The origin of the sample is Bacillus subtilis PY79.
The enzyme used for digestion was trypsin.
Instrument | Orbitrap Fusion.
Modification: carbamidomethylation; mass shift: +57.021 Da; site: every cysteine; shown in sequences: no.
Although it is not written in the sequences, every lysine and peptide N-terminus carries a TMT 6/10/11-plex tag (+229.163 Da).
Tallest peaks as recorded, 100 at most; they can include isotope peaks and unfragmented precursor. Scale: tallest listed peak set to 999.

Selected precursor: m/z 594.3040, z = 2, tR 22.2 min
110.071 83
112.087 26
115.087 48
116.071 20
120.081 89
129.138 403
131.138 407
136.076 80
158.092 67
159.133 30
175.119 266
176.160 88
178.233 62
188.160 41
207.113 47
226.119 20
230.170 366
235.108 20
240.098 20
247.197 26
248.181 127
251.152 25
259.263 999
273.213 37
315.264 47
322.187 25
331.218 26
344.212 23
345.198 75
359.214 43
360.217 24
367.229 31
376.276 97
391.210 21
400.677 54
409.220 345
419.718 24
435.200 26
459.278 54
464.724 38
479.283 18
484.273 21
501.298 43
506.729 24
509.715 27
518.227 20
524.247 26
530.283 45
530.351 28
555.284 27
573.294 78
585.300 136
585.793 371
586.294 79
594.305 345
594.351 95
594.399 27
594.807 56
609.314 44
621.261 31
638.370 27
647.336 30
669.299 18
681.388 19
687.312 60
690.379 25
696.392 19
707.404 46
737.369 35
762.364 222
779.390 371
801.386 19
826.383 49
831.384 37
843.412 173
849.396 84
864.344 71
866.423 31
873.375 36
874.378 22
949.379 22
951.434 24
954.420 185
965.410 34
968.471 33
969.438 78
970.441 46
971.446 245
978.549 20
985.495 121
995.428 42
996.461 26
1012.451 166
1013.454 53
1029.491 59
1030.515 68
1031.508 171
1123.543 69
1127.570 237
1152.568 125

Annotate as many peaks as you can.
175.119 -> y1 +R | 322.187 -> y2 +F | 409.220 -> y3 +S | 524.247 -> y4 +D | 687.312 -> y5 +Y | 843.412 -> y6 +R | 345.198 -> b1 +D | 501.298 -> b2 +R | 779.390 -> b4 +YD | 866.423 -> b5 +S | 158.092 -> y1-NH3 | 391.210 -> y3-H2O | 669.299 -> y5-H2O | 826.383 -> y6-NH3 | 484.273 -> b2-NH3 | 647.336 -> b3-NH3 | 762.364 -> b4-NH3 | 849.396 -> b5-NH3 | 996.461 -> b6-NH3 | 585.300 -> parent-H2O^2 | 585.793 -> parent-NH3^2 | 594.305 -> parent^2 | 435.200 -> int RYD | 112.087 -> Imm-R-NH3 | 120.081 -> Imm-F | 136.076 -> Imm-Y | 230.170 -> whole tag | 129.138 -> reporter | 131.138 -> reporter | 586.294 -> parent-NH3^2 iso1 | 594.807 -> parent^2 iso1

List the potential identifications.
DRYDSFR
ID confidence: confident, 99%

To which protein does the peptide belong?
Uncharacterized protein YhfM (yhfM, O07611), residues 87 to 93.

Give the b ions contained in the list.
b1, b2, b4 and b5.

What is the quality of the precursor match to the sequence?
By calculation the m/z is 594.3040, which means an error of +0.1 ppm.